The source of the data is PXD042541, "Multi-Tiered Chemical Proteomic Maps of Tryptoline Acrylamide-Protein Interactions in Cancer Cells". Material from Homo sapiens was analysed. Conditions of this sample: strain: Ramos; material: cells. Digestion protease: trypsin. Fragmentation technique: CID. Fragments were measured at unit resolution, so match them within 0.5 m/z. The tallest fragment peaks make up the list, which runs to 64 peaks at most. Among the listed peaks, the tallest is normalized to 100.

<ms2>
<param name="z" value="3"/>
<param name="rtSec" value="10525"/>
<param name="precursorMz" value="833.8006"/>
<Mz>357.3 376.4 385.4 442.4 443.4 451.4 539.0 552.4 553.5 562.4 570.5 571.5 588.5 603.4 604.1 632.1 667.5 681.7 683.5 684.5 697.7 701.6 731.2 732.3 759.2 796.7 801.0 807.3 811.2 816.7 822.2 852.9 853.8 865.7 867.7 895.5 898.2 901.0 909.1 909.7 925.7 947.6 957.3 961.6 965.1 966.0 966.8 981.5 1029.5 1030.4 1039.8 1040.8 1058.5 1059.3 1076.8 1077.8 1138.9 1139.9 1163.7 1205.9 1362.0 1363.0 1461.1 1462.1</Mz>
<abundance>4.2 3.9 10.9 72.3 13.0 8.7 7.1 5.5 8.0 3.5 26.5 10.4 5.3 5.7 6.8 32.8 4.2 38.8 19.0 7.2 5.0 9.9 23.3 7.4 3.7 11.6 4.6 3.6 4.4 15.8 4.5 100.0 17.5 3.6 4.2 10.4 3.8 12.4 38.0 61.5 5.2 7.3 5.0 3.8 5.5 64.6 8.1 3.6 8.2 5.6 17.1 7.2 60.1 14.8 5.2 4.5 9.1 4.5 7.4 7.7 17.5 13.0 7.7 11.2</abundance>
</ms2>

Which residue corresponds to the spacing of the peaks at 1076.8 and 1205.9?
Gap 129.1: glutamate (E), residue mass 129.0.

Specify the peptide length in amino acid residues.
Residue count: 20.

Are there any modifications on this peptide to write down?
Yes. To be listed: a TMTpro tag on the N-terminus.

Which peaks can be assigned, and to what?
376.4 = b1; 385.4 = y3; 442.4 = y4; 443.4 = y4 M+1; 552.4 = y5-H2O; 553.5 = y5-NH3; 570.5 = y5; 571.5 = y5 M+1; 588.5 = b3; 632.1 = b9^2+; 681.7 = b10^2+; 683.5 = y6; 684.5 = y6 M+1; 701.6 = b4; 731.2 = b11^2+; 796.7 = y7; 816.7 = b5; 852.9 = b13^2+; 909.1 = b14^2+; 925.7 = y8; 966.0 = b15^2+; 1029.5 = b16^2+; 1039.8 = y9; 1040.8 = y9 M+1; 1058.5 = b17^2+; 1076.8 = b7; 1077.8 = b7 M+1; 1138.9 = y10; 1139.9 = y10 M+1; 1205.9 = b8; 1362.0 = b10; 1363.0 = b10 M+1

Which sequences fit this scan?
* [+304.2071]-AVLIDMEEGVVNEILQGPLR (confident, 99%)

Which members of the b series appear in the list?
b1, b3, b4, b5, b7, b8, b9, b10, b11, b13, b14, b15, b16 and b17.

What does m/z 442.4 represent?
Ion: y4. m/z: 442.4. Corresponds to the last 4 residues (GPLR), charge 1+.

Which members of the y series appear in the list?
y3, y4, y5, y6, y7, y8, y9 and y10.

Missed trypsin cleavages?
Missed sites: 0.